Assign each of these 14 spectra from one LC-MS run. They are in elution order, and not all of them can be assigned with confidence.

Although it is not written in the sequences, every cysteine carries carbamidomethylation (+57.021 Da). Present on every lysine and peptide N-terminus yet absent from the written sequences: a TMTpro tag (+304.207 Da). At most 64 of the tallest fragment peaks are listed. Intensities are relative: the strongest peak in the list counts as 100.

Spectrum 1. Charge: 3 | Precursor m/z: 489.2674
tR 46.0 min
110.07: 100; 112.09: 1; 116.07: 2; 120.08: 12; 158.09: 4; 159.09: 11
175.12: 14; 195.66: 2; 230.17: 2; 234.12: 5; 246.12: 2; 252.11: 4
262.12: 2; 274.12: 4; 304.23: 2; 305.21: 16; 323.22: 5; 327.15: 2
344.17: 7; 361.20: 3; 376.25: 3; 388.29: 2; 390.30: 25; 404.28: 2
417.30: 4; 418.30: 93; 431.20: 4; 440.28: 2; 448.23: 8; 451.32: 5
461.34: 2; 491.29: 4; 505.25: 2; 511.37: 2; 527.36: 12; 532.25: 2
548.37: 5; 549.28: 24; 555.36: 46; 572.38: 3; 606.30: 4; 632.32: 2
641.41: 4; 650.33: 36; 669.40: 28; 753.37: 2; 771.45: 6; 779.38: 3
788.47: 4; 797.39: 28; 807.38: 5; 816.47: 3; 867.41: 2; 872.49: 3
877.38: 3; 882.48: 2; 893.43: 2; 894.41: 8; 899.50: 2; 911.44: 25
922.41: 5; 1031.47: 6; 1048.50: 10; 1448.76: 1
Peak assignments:
175.12: y1
361.20: y2
448.23: y3
549.28: y4
650.33: y5
797.39: y6
911.44: y7
1048.50: y8
418.30: b1
555.36: b2
669.40: b3
816.47: b4
158.09: y1-NH3
344.17: y2-NH3
431.20: y3-NH3
532.25: y4-NH3
632.32: y5-H2O
779.38: y6-H2O
893.43: y7-H2O
894.41: y7-NH3
1031.47: y8-NH3
899.50: b5-H2O
390.30: a1
527.36: a2
641.41: a3
788.47: a4
234.12: int(NF-CO)
246.12: int(SW-CO)
252.11: int(HN)
262.12: int(NF)
274.12: int(SW)
110.07: imm. H
112.09: imm. R-NH3
120.08: imm. F
159.09: imm. W
305.21: intact tag
Proposed peptide: IHNFTTSWR - 99%

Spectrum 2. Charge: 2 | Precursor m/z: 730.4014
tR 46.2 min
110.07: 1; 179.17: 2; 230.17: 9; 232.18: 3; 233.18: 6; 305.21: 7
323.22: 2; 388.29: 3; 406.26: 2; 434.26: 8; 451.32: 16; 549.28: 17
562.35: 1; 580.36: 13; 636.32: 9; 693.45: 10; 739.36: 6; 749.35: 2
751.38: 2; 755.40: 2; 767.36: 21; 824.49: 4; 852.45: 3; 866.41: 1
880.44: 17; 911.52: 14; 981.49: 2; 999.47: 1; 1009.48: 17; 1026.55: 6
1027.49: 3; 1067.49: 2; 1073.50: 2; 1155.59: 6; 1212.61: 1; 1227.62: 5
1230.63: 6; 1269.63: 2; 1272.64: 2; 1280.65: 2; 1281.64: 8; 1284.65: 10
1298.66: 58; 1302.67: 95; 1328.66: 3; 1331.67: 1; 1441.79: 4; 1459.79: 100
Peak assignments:
451.32: y1
580.36: y2
693.45: y3
824.49: y4
911.52: y5
1026.55: y6
434.26: b1
549.28: b2
636.32: b3
767.36: b4
880.44: b5
1009.48: b6
562.35: y2-H2O
749.35: b4-H2O
406.26: a1
739.36: a4
852.45: a5
981.49: a6
1459.79: p
305.21: intact tag
Proposed peptide: EDSMIEK - 99%

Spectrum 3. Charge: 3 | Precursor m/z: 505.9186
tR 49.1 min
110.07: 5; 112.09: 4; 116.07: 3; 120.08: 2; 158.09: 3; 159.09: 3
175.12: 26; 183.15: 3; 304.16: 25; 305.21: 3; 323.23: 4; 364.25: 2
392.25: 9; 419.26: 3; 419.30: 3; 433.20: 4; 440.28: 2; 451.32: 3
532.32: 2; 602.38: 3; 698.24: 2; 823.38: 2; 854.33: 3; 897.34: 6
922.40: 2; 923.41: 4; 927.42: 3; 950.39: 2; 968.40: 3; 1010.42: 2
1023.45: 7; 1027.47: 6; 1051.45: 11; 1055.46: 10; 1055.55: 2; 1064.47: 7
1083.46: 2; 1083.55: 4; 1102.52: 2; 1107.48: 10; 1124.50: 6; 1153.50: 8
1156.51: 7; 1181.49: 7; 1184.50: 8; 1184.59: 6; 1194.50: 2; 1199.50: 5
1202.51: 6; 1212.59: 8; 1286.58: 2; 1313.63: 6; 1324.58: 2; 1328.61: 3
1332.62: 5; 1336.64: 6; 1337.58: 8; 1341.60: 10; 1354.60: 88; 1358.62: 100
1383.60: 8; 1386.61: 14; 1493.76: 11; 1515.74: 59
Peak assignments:
175.12: y1
304.16: y2
433.20: y3
1124.50: y9
392.25: b1
602.38: b3
1083.55: b7
1212.59: b8
158.09: y1-NH3
698.24: y5-NH3
897.34: y7-NH3
1010.42: y8-NH3
1107.48: y9-NH3
364.25: a1
1055.55: a7
1184.59: a8
1515.74: p
112.09: imm. R-NH3
305.21: intact tag
Proposed peptide: SPLAQMEEER plus a sodium ion in place of a proton (+21.982 Da), site not determined - 90%

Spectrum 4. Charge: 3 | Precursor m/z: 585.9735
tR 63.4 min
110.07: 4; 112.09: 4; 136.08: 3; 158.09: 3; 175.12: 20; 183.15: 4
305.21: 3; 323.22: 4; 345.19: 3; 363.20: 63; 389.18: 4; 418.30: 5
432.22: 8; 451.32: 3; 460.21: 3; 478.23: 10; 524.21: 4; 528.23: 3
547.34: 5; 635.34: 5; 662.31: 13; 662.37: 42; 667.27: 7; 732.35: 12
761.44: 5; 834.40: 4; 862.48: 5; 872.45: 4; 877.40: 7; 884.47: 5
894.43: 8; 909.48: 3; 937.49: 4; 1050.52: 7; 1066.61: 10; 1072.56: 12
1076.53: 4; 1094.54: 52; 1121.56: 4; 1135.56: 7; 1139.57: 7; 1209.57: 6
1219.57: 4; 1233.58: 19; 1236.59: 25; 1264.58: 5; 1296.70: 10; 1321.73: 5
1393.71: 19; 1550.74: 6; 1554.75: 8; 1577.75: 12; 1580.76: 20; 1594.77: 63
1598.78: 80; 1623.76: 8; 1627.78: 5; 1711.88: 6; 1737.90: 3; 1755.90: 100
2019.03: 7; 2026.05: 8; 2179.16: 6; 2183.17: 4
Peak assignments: none made
Proposed peptide: unassigned

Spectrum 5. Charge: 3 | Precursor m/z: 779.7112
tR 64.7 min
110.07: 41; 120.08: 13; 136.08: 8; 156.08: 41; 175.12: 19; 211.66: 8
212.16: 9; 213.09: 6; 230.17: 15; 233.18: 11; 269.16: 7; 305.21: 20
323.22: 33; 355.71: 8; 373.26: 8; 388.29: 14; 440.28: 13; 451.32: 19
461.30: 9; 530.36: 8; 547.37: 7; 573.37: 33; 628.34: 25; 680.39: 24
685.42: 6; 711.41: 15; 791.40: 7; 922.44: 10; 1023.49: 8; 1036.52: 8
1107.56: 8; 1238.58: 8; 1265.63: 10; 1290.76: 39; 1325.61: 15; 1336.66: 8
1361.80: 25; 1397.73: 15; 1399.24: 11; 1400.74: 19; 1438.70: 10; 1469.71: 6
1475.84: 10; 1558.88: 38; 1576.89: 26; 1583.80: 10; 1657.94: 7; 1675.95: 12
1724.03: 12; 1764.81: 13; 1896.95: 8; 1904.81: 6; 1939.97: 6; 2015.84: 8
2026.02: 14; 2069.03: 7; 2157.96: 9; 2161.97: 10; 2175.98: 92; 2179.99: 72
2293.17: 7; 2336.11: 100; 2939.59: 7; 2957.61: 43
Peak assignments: none made
Proposed peptide: no reliable match

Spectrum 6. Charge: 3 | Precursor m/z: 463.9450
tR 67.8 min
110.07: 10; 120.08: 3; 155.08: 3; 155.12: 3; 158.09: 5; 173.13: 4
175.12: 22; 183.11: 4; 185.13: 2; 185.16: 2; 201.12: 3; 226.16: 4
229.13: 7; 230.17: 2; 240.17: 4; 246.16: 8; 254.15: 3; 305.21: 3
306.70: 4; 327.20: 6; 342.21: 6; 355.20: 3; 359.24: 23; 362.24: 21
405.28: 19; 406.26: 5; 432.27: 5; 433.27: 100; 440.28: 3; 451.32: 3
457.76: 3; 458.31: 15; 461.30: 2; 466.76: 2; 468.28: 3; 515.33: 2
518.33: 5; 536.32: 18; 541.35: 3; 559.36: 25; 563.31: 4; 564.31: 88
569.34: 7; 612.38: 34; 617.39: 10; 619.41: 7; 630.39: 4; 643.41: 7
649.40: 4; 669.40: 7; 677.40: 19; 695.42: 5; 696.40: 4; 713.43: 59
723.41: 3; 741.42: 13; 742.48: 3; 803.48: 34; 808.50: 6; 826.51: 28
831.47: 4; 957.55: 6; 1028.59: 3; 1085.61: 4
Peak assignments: none made
Proposed peptide: none found

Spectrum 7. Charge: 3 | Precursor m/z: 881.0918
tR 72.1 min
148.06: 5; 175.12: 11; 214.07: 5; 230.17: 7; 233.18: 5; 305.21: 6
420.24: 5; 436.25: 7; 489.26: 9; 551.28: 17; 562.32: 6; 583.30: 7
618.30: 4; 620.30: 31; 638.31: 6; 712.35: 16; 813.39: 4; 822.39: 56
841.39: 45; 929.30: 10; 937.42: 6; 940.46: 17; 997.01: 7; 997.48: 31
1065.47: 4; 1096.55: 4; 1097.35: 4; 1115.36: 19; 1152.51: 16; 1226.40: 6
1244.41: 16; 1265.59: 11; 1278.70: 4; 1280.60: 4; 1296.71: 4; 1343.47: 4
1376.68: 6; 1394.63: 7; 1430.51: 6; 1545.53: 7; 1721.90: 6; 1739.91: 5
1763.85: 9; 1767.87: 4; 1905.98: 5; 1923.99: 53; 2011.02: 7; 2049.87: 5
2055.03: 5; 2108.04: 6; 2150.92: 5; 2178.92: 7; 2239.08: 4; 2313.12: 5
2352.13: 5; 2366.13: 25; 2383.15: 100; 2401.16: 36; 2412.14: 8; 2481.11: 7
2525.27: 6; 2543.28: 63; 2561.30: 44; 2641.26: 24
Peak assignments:
175.12: y1
489.26: y3
618.30: y4
822.39: y6
937.42: y7
1065.47: y8
1152.51: y9
1265.59: y10
1394.63: y11
1923.99: y13
436.25: b1
551.28: b2
1376.68: b6
1905.98: y13-H2O
997.01: y14-H3PO4^2+
2108.04: y15-H3PO4
620.30: b3-H3PO4
1278.70: b6-H3PO4
1721.90: b10-H3PO4
2055.03: b13-H3PO4
2641.26: p
305.21: intact tag
Proposed peptide: MDS[Phospho]PKEISQDGFEWQR - 90%

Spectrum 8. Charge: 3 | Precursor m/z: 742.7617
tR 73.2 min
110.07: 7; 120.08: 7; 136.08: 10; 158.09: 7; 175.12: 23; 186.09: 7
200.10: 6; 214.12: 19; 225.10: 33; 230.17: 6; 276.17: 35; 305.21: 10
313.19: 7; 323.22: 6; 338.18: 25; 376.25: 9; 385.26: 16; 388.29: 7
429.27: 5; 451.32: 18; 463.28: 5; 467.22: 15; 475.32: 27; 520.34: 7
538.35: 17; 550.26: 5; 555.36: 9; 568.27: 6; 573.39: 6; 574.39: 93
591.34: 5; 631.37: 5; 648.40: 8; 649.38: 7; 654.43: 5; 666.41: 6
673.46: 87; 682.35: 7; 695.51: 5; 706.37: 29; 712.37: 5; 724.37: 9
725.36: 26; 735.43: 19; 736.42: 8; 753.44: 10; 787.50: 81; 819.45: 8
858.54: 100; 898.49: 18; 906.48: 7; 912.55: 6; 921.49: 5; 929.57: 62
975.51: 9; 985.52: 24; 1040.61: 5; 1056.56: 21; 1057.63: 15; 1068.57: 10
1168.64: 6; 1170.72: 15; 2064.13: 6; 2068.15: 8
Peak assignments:
451.32: y1
538.35: y2
666.41: y3
735.43: y4
898.49: y5
985.52: y6
1056.56: y7
376.25: b1
475.32: b2
574.39: b3
673.46: b4
787.50: b5
858.54: b6
929.57: b7
1057.63: b8
1170.72: b9
520.34: y2-H2O
648.40: y3-H2O
649.38: y3-NH3
912.55: b7-NH3
1040.61: b8-NH3
158.09: int(NA-CO)
186.09: int(NA)
200.10: int(AQ)
214.12: int(VN)
313.19: int(VVN)
136.08: imm. Y
305.21: intact tag
Proposed peptide: AVVVNAAQLASYS[Dehydrated]QSK - 55% / AVVVNAAQLAS[Dehydrated]YSQSK - 25%

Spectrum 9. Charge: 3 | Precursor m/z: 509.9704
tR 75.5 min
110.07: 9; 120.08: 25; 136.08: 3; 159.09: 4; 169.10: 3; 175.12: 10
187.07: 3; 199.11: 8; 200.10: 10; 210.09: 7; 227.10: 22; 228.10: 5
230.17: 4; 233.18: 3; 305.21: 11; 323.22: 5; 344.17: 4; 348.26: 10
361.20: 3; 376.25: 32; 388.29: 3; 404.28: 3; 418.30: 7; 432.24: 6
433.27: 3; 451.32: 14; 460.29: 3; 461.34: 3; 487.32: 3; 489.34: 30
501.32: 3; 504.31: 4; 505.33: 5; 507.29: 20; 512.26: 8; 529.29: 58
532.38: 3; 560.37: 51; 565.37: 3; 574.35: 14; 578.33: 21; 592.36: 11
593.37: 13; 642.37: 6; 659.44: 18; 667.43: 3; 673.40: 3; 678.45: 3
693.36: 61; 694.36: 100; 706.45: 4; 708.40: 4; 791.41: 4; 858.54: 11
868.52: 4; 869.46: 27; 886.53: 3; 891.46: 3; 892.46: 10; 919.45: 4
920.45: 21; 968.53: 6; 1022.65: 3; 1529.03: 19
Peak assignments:
175.12: y1
361.20: y2
432.24: y3
529.29: y4
642.37: y5
869.46: y8
968.53: y9
376.25: b1
489.34: b2
560.37: b3
659.44: b4
886.53: b7
344.17: y2-NH3
512.26: y4-NH3
868.52: b7-H2O
348.26: a1
461.34: a2
532.38: a3
858.54: a7
210.09: int(GT[Dehydrated]S-H2O)
228.10: int(GT[Dehydrated]S)
159.09: imm. W
305.21: intact tag
Proposed peptide: ALAVGT[Dehydrated]SIPAWR - 45% / ALAVGTS[Dehydrated]IPAWR - 40%

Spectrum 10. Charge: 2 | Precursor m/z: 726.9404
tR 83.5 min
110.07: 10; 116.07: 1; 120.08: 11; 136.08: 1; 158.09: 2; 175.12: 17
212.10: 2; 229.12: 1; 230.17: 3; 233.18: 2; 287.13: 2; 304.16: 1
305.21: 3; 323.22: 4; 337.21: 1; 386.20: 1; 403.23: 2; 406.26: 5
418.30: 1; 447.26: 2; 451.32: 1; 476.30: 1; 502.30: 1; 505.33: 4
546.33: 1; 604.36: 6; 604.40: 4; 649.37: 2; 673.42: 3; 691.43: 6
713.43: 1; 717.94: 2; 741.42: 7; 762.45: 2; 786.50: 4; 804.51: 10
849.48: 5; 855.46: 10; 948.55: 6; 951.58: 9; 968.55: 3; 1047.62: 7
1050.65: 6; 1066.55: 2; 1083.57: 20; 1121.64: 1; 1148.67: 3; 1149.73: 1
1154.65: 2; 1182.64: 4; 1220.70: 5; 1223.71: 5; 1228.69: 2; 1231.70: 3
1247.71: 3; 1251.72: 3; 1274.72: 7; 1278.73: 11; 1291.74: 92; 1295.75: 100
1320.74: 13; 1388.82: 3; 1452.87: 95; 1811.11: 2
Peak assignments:
175.12: y1
304.16: y2
403.23: y3
502.30: y4
649.37: y5
762.45: y6
849.48: y7
948.55: y8
1047.62: y9
406.26: b1
505.33: b2
604.40: b3
691.43: b4
804.51: b5
951.58: b6
1050.65: b7
158.09: y1-NH3
287.13: y2-NH3
386.20: y3-NH3
673.42: b4-H2O
786.50: b5-H2O
717.94: p-H2O^2+
1452.87: p
447.26: int(VSLF)
120.08: imm. F
305.21: intact tag
Proposed peptide: TVVSLFVVER - 99%

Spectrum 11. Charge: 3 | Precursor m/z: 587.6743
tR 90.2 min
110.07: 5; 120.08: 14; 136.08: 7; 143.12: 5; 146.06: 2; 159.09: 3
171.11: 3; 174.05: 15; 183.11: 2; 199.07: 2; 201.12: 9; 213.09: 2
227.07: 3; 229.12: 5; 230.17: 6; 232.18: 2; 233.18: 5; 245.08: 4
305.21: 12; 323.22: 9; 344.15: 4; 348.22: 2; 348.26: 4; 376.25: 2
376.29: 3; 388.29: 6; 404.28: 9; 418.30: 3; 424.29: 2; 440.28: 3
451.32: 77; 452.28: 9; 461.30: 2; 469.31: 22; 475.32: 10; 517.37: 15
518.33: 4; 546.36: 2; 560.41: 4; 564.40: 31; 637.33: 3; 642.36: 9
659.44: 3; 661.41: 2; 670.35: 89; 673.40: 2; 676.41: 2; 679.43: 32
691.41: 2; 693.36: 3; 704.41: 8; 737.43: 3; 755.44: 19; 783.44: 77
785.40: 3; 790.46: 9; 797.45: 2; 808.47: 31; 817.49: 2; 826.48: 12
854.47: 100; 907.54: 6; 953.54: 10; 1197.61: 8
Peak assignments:
451.32: y1
564.40: y2
679.43: y3
808.47: y4
907.54: y5
452.28: b1
670.35: b2
783.44: b3
854.47: b4
953.54: b5
1197.61: b7
661.41: y3-H2O
790.46: y4-H2O
424.29: a1
642.36: a2
755.44: a3
826.48: a4
143.12: int(AV-CO)
171.11: int(AV)
201.12: int(VE-CO)
227.07: int(ED-H2O)
229.12: int(VE)
245.08: int(ED)
344.15: int(VED)
120.08: imm. F
159.09: imm. W
305.21: intact tag
Proposed peptide: FW[Dioxidation]LAVEDLK - 90%

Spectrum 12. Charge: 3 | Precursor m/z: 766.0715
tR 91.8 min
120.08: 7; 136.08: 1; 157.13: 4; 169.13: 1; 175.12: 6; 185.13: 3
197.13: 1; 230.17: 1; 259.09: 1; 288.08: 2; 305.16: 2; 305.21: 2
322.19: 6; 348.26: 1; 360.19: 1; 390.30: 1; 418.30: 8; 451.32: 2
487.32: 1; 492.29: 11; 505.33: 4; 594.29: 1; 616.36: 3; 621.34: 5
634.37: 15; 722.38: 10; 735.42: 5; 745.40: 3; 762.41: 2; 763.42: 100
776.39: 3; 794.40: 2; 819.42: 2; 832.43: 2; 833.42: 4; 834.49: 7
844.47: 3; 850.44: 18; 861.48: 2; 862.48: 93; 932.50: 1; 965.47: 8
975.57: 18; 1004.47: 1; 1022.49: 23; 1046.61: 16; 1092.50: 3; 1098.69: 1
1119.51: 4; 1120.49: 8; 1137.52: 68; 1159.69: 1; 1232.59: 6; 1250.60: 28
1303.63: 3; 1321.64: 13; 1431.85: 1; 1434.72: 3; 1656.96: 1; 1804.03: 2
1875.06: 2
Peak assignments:
175.12: y1
322.19: y2
492.29: y4
621.34: y5
722.38: y6
850.44: y7
965.47: y8
1022.49: y9
1137.52: y10
1250.60: y11
1321.64: y12
1434.72: y13
418.30: b1
505.33: b2
634.37: b3
763.42: b4
862.48: b5
975.57: b6
1046.61: b7
1159.69: b8
305.16: y2-NH3
832.43: y7-H2O
833.42: y7-NH3
1004.47: y9-H2O
1119.51: y10-H2O
1120.49: y10-NH3
1232.59: y11-H2O
1303.63: y12-H2O
487.32: b2-H2O
616.36: b3-H2O
745.40: b4-H2O
844.47: b5-H2O
390.30: a1
735.42: a4
834.49: a5
157.13: int(LA-CO)
185.13: int(LA)
259.09: int(EE)
288.08: int(N[Deamidated]GD)
120.08: imm. F
305.21: intact tag
Proposed peptide: LSEEVLALN[Deamidated]GDQTEGIFR - 99%

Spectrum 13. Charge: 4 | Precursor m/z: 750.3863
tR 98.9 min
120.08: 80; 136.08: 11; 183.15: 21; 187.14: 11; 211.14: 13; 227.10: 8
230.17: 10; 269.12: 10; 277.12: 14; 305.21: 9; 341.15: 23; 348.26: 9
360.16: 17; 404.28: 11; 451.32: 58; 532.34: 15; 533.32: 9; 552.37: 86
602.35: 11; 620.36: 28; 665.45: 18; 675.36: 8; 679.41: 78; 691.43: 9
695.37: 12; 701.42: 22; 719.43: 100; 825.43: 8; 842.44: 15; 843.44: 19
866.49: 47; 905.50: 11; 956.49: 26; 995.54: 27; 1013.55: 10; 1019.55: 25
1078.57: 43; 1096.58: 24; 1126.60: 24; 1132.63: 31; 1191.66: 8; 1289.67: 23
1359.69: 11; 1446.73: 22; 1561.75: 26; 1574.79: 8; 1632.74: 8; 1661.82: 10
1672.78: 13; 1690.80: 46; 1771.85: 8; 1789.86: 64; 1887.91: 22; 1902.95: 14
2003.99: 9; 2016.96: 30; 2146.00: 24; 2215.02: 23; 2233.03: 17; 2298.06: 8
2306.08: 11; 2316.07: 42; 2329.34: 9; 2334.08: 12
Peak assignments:
451.32: y1
552.37: y2
665.45: y3
1561.75: y11
1690.80: y12
1789.86: y13
1902.95: y14
2003.99: y15
404.28: b1
533.32: b2
620.36: b3
719.43: b4
866.49: b5
995.54: b6
1096.58: b7
1574.79: b11
1661.82: b12
1887.91: b14
2016.96: b15
2146.00: b16
2233.03: b17
2334.08: b18
1672.78: y12-H2O
1771.85: y13-H2O
602.35: b3-H2O
701.42: b4-H2O
1078.57: b7-H2O
1191.66: b8-H2O
2215.02: b17-H2O
2316.07: b18-H2O
691.43: a4
2306.08: a18
227.10: int(PE)
277.12: int(FE)
120.08: imm. F
305.21: intact tag
Proposed peptide: VESVFETLVEDSPEEESTLTK plus a sodium ion in place of a proton (+21.982 Da), site not determined - 90%

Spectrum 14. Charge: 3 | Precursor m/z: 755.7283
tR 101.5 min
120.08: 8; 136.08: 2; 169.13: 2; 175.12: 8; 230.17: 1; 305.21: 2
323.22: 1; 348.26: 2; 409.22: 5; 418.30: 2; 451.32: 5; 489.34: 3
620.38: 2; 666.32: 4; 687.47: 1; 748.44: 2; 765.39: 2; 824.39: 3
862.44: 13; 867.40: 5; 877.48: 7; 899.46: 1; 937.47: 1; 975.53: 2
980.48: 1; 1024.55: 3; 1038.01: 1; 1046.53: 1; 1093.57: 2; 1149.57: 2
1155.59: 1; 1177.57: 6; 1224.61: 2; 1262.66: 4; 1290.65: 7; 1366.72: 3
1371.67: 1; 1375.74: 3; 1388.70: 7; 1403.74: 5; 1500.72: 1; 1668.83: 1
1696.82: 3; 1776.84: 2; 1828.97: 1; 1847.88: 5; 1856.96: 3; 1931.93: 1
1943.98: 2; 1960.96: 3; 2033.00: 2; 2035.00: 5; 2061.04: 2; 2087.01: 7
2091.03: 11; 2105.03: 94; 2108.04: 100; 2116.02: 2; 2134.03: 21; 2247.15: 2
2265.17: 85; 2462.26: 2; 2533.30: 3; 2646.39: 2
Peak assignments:
175.12: y1
409.22: y3
666.32: y6
765.39: y7
862.44: y8
975.53: y9
1366.72: y12
1776.84: y15
1847.88: y16
418.30: b1
489.34: b2
620.38: b3
748.44: b4
899.46: b5
1046.53: b6
1177.57: b7
1290.65: b8
1403.74: b9
1856.96: b14
1943.98: b15
1500.72: y13-NH3
1149.57: a7
1262.66: a8
1375.74: a9
1828.97: a14
2265.17: p
120.08: imm. F
305.21: intact tag
Proposed peptide: LAMQEFMILPVGAESFR with a sodium ion in place of a proton (+21.982 Da) (unlocalised) - 90%

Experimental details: Organism of origin: Rattus norvegicus. Recorded for this sample: material: hippocampus; time: aged (70 weeks old at start); tmt mix: ethanol gavage and water gavage rats; fraction: 16. Digest: trypsin. Tandem mass spectra were obtained on Q Exactive HF.